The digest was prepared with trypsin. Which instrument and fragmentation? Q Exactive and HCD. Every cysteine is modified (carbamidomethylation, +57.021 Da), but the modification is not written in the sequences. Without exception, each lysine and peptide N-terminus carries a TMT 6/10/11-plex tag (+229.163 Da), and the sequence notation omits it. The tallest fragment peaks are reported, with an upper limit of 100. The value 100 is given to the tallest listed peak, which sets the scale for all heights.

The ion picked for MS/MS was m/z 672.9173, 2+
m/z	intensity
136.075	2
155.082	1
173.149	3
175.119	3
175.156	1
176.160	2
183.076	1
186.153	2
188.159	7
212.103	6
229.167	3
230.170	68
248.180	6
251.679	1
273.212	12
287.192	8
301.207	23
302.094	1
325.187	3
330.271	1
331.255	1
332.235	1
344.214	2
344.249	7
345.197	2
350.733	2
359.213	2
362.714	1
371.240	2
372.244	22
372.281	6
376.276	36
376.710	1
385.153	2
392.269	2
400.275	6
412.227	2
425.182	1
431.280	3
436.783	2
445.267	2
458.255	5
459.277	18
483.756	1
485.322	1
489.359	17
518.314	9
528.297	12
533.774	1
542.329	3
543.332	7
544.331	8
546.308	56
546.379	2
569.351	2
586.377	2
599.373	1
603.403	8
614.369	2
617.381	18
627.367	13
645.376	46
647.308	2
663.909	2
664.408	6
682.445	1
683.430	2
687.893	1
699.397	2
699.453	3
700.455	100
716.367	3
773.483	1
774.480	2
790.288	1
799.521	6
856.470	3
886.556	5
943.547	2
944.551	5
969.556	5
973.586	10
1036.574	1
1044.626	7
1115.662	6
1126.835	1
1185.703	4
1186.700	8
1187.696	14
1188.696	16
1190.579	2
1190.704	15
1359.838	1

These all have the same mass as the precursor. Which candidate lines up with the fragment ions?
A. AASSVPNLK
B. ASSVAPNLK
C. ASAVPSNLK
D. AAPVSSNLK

Candidate A. How many b and y ions match? 16 for A, 10 for B, 9 for C and 9 for D.

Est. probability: 0.99
Marked peaks: 212.103 is internal PN, 230.170 is tag ion, 273.212 is a1, 301.207 is b1, 325.187 is internal PNL, 344.249 is a2, 350.733 is y4^2, 372.244 is b2, 376.276 is y1, 431.280 is a3, 459.277 is b3, 489.359 is y2, 518.314 is a4, 528.297 is b4-H2O, 546.308 is b4, 586.377 is y3-NH3, 603.403 is y3, 617.381 is a5, 627.367 is b5-H2O, 645.376 is b5, 663.909 is precursor-H2O^2, 664.408 is precursor-NH3^2, 682.445 is y4-H2O, 683.430 is y4-NH3, 700.455 is y4, 799.521 is y5, 856.470 is b7, 886.556 is y6, 969.556 is b8, 973.586 is y7, 1044.626 is y8